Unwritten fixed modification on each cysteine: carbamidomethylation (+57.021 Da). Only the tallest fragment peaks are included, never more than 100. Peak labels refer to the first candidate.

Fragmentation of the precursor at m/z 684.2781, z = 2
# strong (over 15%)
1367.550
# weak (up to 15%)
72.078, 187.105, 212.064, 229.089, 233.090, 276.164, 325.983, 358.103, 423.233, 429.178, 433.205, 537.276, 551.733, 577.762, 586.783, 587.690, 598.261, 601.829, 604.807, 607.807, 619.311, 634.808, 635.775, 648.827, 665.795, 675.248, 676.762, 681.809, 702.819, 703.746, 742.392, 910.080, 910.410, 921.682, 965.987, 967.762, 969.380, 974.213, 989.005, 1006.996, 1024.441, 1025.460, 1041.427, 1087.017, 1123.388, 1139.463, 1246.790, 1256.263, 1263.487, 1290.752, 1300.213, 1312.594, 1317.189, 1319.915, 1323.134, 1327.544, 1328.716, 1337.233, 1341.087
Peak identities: [(276.164, "y(2)"), (423.233, "y(3)"), (537.276, "y(4)"), (1024.441, "y(8)"), (1139.463, "y(9)"), (229.089, "b(2)"), (212.064, "b(2)-17")]
Best match: NNDDNEENFTR
Match probability: 0.90
Modified residues: none
Mass error: +2.3 ppm
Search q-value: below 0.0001
Organism: Cuniculiplasma divulgatum

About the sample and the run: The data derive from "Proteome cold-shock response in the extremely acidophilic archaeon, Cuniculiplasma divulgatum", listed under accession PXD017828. Source species: Cuniculiplasma divulgatum. The sample: strain: S5 (JCM 30642T); material: cells; medium: modified DSMZ medium 88. The digestion used trypsin.